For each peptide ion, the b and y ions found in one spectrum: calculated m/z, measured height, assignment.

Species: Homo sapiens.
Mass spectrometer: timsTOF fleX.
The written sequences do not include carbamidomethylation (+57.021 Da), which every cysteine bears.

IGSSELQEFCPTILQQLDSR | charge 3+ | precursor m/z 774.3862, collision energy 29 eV
262.1510 80 y2
377.1779 52 y3
430.2352 53 y7^2+
474.2195 28 b5
486.7773 76 y8^2+
490.2620 42 y4
585.8275 40 y10^2+
587.3035 29 b6
618.3206 59 y5
665.8428 83 y11^2+
715.3621 61 b7
739.3770 79 y12^2+
746.3792 100 y6
803.8983 59 y13^2+
844.4047 39 b8
859.4632 69 y7
867.9276 45 y14^2+
924.4697 56 y15^2+
972.5472 41 y8
991.4731 42 b9
1151.5038 8 b10
1170.6477 40 y10
1330.6783 51 y11
1349.6042 9 b12
1462.6882 28 b13

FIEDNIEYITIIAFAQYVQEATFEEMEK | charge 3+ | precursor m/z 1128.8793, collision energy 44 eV
407.1959 21 y3
536.2385 10 y4
621.2714 94 y10^2+
665.2811 73 y5
732.3563 98 b6
812.3495 80 y6
816.3665 71 y13^2+
851.8851 57 y14^2+
861.3989 45 b7
913.3972 63 y7
925.4193 48 y15^2+
984.4343 48 y8
1017.4799 100 y17^2+
1024.4622 43 b8
1113.4769 25 y9
1137.5463 56 b9
1238.5940 60 b10
1241.5354 58 y10
1464.7621 42 b12
1503.6672 9 y12
1535.7992 26 b13
1682.8676 49 b14

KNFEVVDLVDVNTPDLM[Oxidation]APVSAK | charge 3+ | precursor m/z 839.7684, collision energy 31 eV
305.1819 45 y3
473.2556 56 b8^2+
501.3031 59 y5
522.7733 40 y10^2+
522.7899 60 b9^2+
573.2972 69 y11^2+
629.8375 75 b11^2+
630.3187 36 y12^2+
686.8590 40 b12^2+
717.3930 17 b6
719.3756 32 y7
737.3663 38 y14^2+
737.3828 100 b13^2+
832.4199 31 b7
832.4597 20 y8
843.4426 24 y16^2+
900.9561 81 y17^2+
945.5040 16 b8
947.4866 31 y9
950.4902 37 y18^2+
1009.0010 46 b18^2+
1044.5394 40 y10
1044.5724 25 b9
1064.5458 31 y20^2+
1107.0615 50 b20^2+
1150.5776 17 b21^2+
1159.5994 16 b10
1186.0962 13 b22^2+
1259.6300 55 y12
1372.7107 31 b12
1473.7253 17 y14
1473.7584 42 b13

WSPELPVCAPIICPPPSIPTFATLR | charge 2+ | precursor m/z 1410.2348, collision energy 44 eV
613.2980 66 b5
805.4567 59 y7
809.4192 100 b7
1040.4869 41 b9
1199.6783 45 y11
1250.6238 15 b11
1296.7311 19 y12
1363.7079 33 b12
1523.7385 100 b13

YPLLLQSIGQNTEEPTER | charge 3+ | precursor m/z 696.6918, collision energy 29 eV
380.6772 100 y6^2+
431.2010 77 y7^2+
487.2915 73 b4
502.2620 79 y4
580.7626 66 y10^2+
600.3755 75 b5
631.3046 9 y5
728.4341 56 b6
744.8499 73 y13^2+
760.3472 63 y6
801.3919 77 y14^2+
815.4662 50 b7
861.3948 10 y7
928.5502 49 b8
975.4378 59 y8
985.5717 38 b9
1103.4963 21 y9
1113.6302 44 b10
1160.5178 51 y10
1227.6732 26 b11
1328.7208 43 b12
1586.8060 36 b14

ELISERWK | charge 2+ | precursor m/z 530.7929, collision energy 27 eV
243.1339 52 b2
333.1921 30 y2
356.2180 37 b3
489.2932 26 y3
618.3358 33 y4
705.3679 89 y5
728.3937 6 b6
818.4519 100 y6
914.4730 55 b7
931.5359 39 y7

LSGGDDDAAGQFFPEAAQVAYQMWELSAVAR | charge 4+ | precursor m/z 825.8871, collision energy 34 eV
416.2616 94 y4
466.2534 50 y8^2+
503.2936 100 y5
595.8030 54 y10^2+
616.3777 56 y6
660.2471 19 b7
677.3347 45 y11^2+
731.2842 66 b8
745.4203 55 y7
802.3214 49 b9
931.4996 65 y8
987.4014 41 b11
1010.5015 70 y18^2+
1062.5400 34 y9
1084.0356 31 y19^2+
1134.4698 44 b12
1190.5986 24 y10
1281.5382 41 b13
1353.6620 7 y11
1424.6991 17 y12

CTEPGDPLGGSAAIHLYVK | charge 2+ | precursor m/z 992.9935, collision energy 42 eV
409.2445 100 y3
659.3875 94 y5
660.2294 17 b6
870.3662 89 b8
1058.5994 11 y10
1115.6207 37 y11
1228.7048 13 y12
1325.7576 76 y13
1440.7845 68 y14
1463.6583 67 b15